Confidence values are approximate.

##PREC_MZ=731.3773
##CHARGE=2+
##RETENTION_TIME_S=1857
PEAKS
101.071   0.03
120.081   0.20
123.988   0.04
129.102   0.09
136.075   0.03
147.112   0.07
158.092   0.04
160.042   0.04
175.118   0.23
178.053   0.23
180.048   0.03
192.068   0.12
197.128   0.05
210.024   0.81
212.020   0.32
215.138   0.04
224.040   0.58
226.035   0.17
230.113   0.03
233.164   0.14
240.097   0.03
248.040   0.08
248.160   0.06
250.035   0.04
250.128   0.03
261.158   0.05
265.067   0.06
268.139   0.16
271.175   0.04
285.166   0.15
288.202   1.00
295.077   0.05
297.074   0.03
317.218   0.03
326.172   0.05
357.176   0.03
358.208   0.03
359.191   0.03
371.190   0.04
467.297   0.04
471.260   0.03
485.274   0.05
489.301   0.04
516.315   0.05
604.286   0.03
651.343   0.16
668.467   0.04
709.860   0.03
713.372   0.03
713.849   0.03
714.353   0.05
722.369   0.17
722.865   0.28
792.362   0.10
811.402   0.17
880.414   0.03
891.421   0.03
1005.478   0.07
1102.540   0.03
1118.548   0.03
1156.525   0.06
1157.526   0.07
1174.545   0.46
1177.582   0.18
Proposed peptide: QRPTVNDTFDLR
Chance of being right: 90%
Modifications: none
Formula: C62H100N20O21
Theoretical neutral mass: 1460.7372 Da
Intensity explained: 46%
Cleavages seen: 5 of 11
Precursor neutral mass: 1460.740 Da
Residues the ladder does not order: Q1-R2, P3-V5, N6-D7, T8-D10
Labelled peaks: {"y2": 288.202, "b10": 1174.545, "parent-NH3++": 722.865, "y1": 175.118, "immonium F": 120.081, "y10": 1177.582, "b7": 811.402, "parent-H2O++": 722.369, "b2-NH3": 268.139, "y5": 651.343, "b2": 285.166, "b10-NH3": 1157.526, "b10-H2O": 1156.525, "y2-NH3": 271.175, "y1-NH3": 158.092, "y7": 880.414, "a1": 101.071}

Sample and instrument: Protease for the digest: trypsin. Source instrument: Q Exactive HF.